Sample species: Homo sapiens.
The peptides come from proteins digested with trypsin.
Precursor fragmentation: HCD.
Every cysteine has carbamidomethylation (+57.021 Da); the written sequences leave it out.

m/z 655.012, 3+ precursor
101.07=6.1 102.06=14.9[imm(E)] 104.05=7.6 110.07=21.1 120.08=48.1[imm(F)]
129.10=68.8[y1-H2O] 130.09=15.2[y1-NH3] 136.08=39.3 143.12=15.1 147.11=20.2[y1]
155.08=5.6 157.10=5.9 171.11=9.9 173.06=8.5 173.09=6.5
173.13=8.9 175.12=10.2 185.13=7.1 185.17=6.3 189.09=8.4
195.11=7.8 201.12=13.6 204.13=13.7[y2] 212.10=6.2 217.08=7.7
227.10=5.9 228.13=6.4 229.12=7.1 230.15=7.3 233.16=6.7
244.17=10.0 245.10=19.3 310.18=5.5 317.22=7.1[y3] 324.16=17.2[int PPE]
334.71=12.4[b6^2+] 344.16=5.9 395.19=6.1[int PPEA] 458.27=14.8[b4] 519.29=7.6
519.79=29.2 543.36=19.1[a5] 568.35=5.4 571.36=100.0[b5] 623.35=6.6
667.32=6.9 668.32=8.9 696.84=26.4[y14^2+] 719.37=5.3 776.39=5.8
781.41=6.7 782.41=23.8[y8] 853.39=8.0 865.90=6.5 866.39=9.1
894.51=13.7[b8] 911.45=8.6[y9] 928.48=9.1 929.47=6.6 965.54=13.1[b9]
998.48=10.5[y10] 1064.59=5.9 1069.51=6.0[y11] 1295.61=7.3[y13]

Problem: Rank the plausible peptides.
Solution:
#1 RSTLLPPEASEGSSSFLGK | 0.99

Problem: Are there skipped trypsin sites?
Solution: It contains 1, located after R1.

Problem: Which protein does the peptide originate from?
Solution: Endonuclease domain-containing 1 protein (ENDOD1, O94919), residues 312 to 330.